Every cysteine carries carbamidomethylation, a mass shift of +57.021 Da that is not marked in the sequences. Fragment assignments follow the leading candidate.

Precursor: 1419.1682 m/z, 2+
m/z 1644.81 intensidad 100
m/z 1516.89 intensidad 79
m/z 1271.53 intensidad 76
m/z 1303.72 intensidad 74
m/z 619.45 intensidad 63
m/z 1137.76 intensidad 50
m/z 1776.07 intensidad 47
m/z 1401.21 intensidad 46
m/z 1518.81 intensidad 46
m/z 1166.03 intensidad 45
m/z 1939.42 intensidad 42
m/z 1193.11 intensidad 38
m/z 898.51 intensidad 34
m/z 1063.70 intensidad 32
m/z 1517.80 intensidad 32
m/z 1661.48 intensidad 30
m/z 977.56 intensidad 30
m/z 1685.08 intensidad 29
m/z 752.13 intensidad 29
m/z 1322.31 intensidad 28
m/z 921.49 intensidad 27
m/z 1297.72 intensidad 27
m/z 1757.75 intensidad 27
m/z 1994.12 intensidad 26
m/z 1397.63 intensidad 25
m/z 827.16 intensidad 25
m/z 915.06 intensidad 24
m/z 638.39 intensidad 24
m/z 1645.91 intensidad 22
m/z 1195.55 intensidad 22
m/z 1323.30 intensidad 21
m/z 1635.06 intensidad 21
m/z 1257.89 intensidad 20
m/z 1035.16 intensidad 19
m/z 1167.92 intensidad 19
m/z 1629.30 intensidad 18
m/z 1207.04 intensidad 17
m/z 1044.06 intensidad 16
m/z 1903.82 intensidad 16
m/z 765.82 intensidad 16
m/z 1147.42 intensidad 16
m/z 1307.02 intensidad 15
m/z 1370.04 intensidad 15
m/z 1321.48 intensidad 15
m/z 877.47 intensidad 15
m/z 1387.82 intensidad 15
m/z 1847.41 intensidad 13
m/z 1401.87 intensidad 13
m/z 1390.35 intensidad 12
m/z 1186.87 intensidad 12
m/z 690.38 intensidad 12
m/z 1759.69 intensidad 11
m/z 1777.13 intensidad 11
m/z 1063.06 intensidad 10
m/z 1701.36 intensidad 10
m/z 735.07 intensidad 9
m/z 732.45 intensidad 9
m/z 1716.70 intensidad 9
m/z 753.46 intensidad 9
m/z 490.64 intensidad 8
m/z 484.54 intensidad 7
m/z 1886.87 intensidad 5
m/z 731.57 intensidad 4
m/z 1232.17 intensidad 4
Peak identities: y6 = 619.45; y7 +L = 732.45; y10 +FAL = 1063.70; y14 = 1516.89; y15 +Q = 1644.81; y16 +D = 1759.69; y22²⁺ = 1232.17; b6 = 752.13; b8 +PQ = 977.56; b11 +TDQ = 1321.48; b14 +PDQ = 1661.48; y9-H2O = 898.51; b11-H2O = 1303.72; b15-NH3 = 1757.75; b16-H2O = 1903.82; y14 M+1 = 1517.80; y15 M+1 = 1645.91
First choice: NLM(ox)DFDPQTDQPDQLFALLESAANK - very likely
Mods: oxidation on M3
Elemental formula: C123H189N31O44S
Monoisotopic mass: 2836.3225 Da
Explained intensity: 37%
Bond coverage: 10 of 24
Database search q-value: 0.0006
Source protein: Midasin (MDN1, Q9NU22)
Position in protein: 2609-2633
Protein's organism: Homo sapiens
Observed mass: 2836.322 Da
Order not shown by the fragments: N1-M3, D4-D6, P7-Q8, P12-Q14, F16-L18, E20-K25

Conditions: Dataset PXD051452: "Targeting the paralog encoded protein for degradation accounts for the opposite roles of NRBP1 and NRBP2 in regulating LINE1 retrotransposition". This sample is of Homo sapiens origin. Sample details: strain: MCF-7; material: cells; extract: immunoprecipitate, in-gel trypsin digest. Digestion protease: trypsin. The fragment scans are low resolution (about ±0.5 m/z).